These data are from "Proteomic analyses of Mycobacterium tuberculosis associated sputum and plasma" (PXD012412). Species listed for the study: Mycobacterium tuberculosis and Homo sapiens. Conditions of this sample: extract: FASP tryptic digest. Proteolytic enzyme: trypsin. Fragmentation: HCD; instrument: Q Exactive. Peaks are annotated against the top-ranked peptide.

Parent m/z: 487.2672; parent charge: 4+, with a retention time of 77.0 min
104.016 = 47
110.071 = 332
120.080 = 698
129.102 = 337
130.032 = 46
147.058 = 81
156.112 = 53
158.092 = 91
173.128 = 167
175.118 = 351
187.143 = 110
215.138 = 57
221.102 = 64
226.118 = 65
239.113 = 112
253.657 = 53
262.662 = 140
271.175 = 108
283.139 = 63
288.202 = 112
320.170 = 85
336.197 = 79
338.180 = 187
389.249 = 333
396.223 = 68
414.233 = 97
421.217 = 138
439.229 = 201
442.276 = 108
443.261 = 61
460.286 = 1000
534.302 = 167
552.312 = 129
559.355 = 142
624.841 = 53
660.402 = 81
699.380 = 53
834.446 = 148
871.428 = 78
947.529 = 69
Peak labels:
mz,ion
175.118,y1 +R
288.202,y2 +L
389.249,y3 +T
460.286,y4 +A
559.355,y5 +V
660.402,y6 +T
834.446,y7 +C(+71.04)
947.529,y8 +L
338.180,b3 +SLH
439.229,b4 +T
552.312,b5 +L
699.380,b6 +F
871.428,b8 +GD
158.092,y1-NH3
271.175,y2-NH3
442.276,y4-H2O
443.261,y4-NH3
320.170,b3-H2O
421.217,b4-H2O
534.302,b5-H2O
173.128,a2
187.143,TL-CO internal
215.138,TL internal
221.102,HT-H2O internal
239.113,HT internal
414.233,GDKL internal
110.071,imm(H)
120.080,imm(F)
Ranking:
- SLHTLFGDKLC(+71.04)TVATLR (good, 90%)
Mods: propionamide on C11
Precursor error: -3.0 ppm
Bonds covered: 13 of 16
Protein's organism: Homo sapiens
Measured neutral mass: 1945.040 Da